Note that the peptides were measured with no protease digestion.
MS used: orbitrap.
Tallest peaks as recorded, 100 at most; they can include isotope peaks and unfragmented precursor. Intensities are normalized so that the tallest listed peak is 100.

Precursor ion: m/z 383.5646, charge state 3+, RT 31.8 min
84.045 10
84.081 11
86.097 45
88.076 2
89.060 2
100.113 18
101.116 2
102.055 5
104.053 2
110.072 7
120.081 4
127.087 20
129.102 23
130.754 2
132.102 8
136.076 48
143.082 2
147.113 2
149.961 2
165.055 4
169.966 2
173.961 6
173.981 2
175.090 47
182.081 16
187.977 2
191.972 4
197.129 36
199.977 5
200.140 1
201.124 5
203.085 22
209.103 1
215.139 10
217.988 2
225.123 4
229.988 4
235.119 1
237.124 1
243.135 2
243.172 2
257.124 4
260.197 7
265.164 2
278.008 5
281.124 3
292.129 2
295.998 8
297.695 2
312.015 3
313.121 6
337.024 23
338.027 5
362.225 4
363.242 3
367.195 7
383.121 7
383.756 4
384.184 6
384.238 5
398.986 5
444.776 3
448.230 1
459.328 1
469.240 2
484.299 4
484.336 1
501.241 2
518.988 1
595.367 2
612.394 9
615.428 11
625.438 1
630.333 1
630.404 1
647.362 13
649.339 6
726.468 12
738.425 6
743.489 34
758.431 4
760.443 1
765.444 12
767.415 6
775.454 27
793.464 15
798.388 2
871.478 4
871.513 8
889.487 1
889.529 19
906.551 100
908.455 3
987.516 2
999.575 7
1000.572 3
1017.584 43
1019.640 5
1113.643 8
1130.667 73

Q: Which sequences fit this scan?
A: ELYQRAKKL
Probability: 99%

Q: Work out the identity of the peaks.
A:
| m/z | ion |
|---|---|
| 906.551 | y7 |
| 136.076 | immonium Y |
| 86.097 | immonium L/I |
| 1017.584 | b8 |
| 743.489 | y6 |
| 889.529 | y7-17 |
| 726.468 | y6-17 |
| 615.428 | y5 |
| 84.081 | immonium K-17 |
| 215.139 | a2 |
| 84.045 | immonium E-18 |
| 132.102 | y1 |
| 999.575 | b8-18 |
| 260.197 | y2 |
| 102.055 | a1 |
| 1019.640 | y8 |
| 871.478 | b7-18 |
| 484.299 | QRAK internal |
| 225.123 | b2-18 |
| 1000.572 | b8-18 13C |
| 243.172 | y2-17 |
| 243.135 | b2 |
| 448.230 | YQR internal |
| 889.487 | b7 |
| 484.336 | RAKK internal |
| 459.328 | y4 |

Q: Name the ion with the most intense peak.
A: Ion y7 is the peak at m/z 906.551: the last 7 residues (YQRAKKL), charge 1+.